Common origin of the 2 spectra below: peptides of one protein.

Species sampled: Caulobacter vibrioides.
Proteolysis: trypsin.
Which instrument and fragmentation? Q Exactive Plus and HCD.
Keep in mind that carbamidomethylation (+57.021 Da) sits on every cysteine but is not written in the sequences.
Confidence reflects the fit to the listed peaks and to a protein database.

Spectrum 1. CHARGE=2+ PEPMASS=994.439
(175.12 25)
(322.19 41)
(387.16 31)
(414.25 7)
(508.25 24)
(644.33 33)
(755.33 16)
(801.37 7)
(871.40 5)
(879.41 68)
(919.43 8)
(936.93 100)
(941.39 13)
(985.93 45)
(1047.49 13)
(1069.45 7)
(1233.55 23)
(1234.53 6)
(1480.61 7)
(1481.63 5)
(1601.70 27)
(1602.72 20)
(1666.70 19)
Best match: DDRPAAEGEQPQGEGEFR (99%)
Matched peaks: y17++ 936.93, y16++ 879.41, prec-NH3++ 985.93, y2+ 322.19, b3+ 387.16, y1+ 175.12, y4+ 508.25, y11+ 1233.55, b16+ 1666.70, b7+ 755.33, y9+ 1047.49, b9+ 941.39, y8+ 919.43, y15++ 801.37, b10+ 1069.45

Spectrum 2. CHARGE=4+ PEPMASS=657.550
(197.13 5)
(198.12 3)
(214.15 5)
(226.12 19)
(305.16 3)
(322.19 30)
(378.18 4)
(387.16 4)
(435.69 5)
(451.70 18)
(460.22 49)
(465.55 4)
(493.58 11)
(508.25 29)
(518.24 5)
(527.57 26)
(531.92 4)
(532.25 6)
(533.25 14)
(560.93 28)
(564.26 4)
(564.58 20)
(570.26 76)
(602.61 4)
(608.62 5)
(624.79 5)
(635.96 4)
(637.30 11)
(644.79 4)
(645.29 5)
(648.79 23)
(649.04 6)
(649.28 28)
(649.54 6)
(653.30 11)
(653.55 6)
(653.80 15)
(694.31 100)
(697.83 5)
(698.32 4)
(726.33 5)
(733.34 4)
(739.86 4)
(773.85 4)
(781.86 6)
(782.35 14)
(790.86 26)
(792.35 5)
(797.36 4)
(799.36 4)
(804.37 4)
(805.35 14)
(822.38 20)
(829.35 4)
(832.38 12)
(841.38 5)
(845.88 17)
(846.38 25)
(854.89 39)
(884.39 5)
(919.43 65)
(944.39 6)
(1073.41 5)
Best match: DDRPRDDRPAAEGEQPQGEGEFR (99%)
Matched peaks: y6+ 694.31, b15+++ 570.26, y8+ 919.43, y8++ 460.22, b15++ 854.89, y2+ 322.19, y4+ 508.25, b14++ 790.86, b14+++ 527.57, b15-NH3++ 846.38, y7+ 822.38, y3++ 226.12, y8-NH3++ 451.70, b15-H2O++ 845.88, prec-NH3++++ M+2 653.80, y7-NH3+ 805.35, b14-NH3++ 782.35, y5+ 637.30, prec-NH3++++ 653.30, prec-NH3++++ M+1 653.55, b14-H2O++ 781.86, b7++ 435.69, b12++ 697.83, y15-H2O++ 792.35, b11-NH3++ 624.79, b13++ 726.33, b16+++ 602.61, b6++ 378.18, y7-H2O+ 804.37, b12+++ 465.55, b3+ 387.16, y2-NH3+ 305.16

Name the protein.
DUF4167 domain-containing protein (CCNA_00920, A0A0H3C6N5).

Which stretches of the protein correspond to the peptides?
DDRPRDDRPAAEGEQPQGEGEFR (230-252), DDRPAAEGEQPQGEGEFR (235-252).

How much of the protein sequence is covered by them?
23 of its 370 residues (6%).